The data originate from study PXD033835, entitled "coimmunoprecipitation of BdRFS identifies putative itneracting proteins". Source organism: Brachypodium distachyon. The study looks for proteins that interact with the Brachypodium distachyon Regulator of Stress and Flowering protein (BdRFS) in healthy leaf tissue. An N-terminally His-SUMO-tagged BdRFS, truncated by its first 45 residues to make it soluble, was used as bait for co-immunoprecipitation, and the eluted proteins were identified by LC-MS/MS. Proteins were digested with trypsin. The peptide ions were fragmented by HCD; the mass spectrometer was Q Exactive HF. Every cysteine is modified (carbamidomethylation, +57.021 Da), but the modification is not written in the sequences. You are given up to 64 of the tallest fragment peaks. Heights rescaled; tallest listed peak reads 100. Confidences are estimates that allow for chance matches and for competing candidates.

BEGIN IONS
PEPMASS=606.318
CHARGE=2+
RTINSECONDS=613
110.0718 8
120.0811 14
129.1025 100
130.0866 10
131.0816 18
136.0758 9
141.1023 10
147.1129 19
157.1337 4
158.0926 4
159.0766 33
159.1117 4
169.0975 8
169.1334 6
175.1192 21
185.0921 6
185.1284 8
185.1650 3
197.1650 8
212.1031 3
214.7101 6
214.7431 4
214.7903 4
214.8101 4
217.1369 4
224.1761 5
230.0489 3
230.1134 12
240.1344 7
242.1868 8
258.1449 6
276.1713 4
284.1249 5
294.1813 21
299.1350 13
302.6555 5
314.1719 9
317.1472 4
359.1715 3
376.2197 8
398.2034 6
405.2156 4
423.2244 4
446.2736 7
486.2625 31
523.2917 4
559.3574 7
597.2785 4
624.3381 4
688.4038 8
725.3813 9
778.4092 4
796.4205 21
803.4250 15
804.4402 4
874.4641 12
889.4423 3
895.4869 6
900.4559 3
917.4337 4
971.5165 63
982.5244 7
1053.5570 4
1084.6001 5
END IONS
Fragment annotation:
- y(1)-H2O, 129.1025
- b(2), 159.0766
- y(7), 796.4205
- y(1), 147.1129
- a(2), 131.0816
- imm. F, 120.0811
- b(4)-H2O, 299.1350
- b(3), 230.1134
- y(1)-NH3, 130.0866
- y(6), 725.3813
- y(3), 376.2197
- y(9), 982.5244
- y(8), 895.4869
- b(5)-H2O, 398.2034
- y(2)-NH3, 258.1449
- y(4), 523.2917
- y(5), 624.3381
- b(4), 317.1472
- y(7)-H2O, 778.4092
- y(10), 1053.5570
- b(3)-H2O, 212.1031
Suggested sequence: SAASVATTFTQK - confident
Mods: none
Share of listed intensity explained: 46%
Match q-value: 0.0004
Species: Brachypodium distachyon
Precursor neutral mass: 1210.621 Da
Residues whose order the peaks leave open: S1-A2, T10-Q11